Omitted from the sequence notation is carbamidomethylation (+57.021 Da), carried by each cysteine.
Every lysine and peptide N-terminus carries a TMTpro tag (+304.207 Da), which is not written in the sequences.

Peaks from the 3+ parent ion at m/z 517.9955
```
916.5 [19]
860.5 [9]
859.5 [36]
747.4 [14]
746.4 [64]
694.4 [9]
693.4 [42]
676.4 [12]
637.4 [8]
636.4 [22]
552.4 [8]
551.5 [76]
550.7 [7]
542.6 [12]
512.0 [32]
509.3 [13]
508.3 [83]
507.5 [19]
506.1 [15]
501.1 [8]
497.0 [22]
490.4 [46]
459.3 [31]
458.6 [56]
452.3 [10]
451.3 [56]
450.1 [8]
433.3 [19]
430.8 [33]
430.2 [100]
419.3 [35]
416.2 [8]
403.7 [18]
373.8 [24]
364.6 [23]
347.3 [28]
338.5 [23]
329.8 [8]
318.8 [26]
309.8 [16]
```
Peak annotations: 451.3 y1 +K | 508.3 y2 +G | 636.4 y3 +Q | 318.8 y3^2 | 693.4 y4 +G | 347.3 y4^2 | 403.7 y5^2 +I | 433.3 b1 +Q | 746.4 b4 +ISL | 373.8 b4^2 | 859.5 b5 +I | 430.2 b5^2 | 916.5 b6 +G | 458.6 b6^2 | 551.5 b8^2 +QG | 490.4 y2-H2O | 676.4 y4-NH3 | 450.1 b6-H2O^2 | 512.0 precursor-H2O^3 | 452.3 y1+i | 509.3 y2+i | 637.4 y3+i | 694.4 y4+i | 747.4 b4+i | 860.5 b5+i
Possible sequences:
#1 QISLIGQGK - 99%
Chemical formula: C57[13C]14H124N14[15N]4O19; Error: +0.4 ppm; Bonds covered: 6 of 8; Protein: Metabotropic glycine receptor (GPR158, Q5T848); Residues: 555-563; Observed mass: 1550.965 Da

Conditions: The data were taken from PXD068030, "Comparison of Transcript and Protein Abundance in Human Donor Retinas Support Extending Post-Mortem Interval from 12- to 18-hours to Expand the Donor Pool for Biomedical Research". The sample originates from Homo sapiens. The sample: material: retina (macular punch inferior to fovea); mixed in multiplex: post-mortem interval 12 h and 18 h, 7 donors; fraction: high pH fraction 32% acetonitrile. Proteolysis was carried out with trypsin. Instrument: Orbitrap Eclipse, CID. Fragments were measured at unit resolution, so match them within 0.5 m/z.